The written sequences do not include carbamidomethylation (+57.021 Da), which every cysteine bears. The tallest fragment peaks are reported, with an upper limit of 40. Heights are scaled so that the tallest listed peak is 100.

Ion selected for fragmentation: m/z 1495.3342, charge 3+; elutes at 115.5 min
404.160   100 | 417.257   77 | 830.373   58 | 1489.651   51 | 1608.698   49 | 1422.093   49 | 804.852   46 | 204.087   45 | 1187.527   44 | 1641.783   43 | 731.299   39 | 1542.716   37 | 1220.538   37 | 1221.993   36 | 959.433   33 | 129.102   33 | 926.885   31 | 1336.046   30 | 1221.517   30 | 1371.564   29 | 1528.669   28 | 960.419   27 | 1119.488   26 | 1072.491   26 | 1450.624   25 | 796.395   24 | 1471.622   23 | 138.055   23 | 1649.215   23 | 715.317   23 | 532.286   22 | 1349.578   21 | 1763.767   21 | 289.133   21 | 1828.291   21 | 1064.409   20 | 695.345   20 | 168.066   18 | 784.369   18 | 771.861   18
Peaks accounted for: y3+ +RNK 417.257; y4+ +D 532.286; y5+ +Y 695.345; y6+ +T 796.395; y8+ +CY 1119.488; y9+ +T 1220.538; y10+ +E 1349.578; y11+ +T 1450.624; y13+ +SA 1608.698; y13++ 804.852; y15++ +ED 926.885; y17++ +CD 1064.409; y22++ 1336.046; y23++ +A 1371.564; y24++ +T 1422.093; y25++ +V 1471.622; y28++ +NQI 1649.215; b2+ +KC 289.133; b3+ +D 404.160; b6+ +PTE 731.299; b7+ +V 830.373; b9+ +EL 1072.491; b10+ +D 1187.527; b12++ +NQ 715.317; b13+ +I 1542.716; b13++ 771.861; b14+ +V 1641.783; y1-H2O+ 129.102; precursor-NH3+++ 1489.651
Suggested sequence: KCDPTEVELDNQIVTATQSNICDEDSATETCYTYDRNK
P(correct): 0.90
Molecular formula: C182H287N51O75S3
Calculated mass: 4482.9374 Da
Precursor error: +9.7 ppm
Source protein: Immunoglobulin J chain (JCHAIN, P01591)
Protein's organism: Homo sapiens
Neutral mass: 4482.981 Da
Residues the ladder does not order: K1-C2, P4-E6, E8-L9, N11-Q12, T17-I21, C22-D23, E24-D25, S26-A27, C31-Y32, R36-K38

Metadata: This sample is of Homo sapiens origin. Sample details: material: stimulated saliva; extract: LysC and trypsin digest; method: nano-LC C18 reversed phase, Q Exactive HF, top12 DDA HCD. Protease for the digest: trypsin. Ion dissociation was performed by HCD.